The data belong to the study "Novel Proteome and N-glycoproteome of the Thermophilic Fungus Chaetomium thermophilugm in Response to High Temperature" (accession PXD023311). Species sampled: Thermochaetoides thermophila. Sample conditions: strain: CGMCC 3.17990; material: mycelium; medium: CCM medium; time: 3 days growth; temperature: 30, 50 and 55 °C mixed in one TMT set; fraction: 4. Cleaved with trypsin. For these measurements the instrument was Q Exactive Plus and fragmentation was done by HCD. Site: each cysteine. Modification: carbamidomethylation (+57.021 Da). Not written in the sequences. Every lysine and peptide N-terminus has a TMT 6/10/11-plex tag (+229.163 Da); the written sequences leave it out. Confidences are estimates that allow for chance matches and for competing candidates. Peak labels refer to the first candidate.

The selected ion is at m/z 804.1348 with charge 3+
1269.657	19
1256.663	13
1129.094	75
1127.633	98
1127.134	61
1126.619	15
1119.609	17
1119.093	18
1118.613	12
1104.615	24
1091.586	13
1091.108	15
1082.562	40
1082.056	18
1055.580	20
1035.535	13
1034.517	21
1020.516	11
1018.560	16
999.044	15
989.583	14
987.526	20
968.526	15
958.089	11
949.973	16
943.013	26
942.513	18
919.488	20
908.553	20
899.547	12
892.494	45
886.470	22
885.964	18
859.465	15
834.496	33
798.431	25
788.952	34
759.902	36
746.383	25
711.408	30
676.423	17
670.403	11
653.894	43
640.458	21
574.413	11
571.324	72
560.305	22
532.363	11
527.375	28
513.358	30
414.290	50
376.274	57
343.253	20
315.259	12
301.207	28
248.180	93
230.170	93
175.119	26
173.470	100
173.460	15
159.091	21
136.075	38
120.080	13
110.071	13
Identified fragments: 376.274 y1+ +K | 574.413 y3+ +VV | 834.496 y5+ +ME | 653.894 y7++ +KD | 711.408 y8++ +D | 885.964 y11++ +SFD | 942.513 y12++ +I | 999.044 y13++ +L | 301.207 b1+ +A | 414.290 b2+ +L | 527.375 b3+ +L | 640.458 b4+ +I | 989.583 b7+ +SFD | 1104.615 b8+ +D | 788.952 b10++ +KD | 968.526 b13++ +MEV | 120.080 immonium F | 230.170 cleaved tag | 886.470 y11++ isotope | 943.013 y12++ isotope
Best match: ALLISFDDKDMEVVK, very strong
Modifications: only the fixed ones
Chemical formula: C101[13C]12H187N20[15N]3O31S
Monoisotopic mass: 2409.3798 Da
Precursor error: +1.2 ppm
Bonds covered: 10 of 14
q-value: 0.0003
Protein match: Ribosomal protein L19 (CTHT_0047080, G0S9T3)
Protein positions: 2179-2193
Protein's organism: Chaetomium thermophilum
Residues the ladder does not order: S5-D7, K9-D10, M11-E12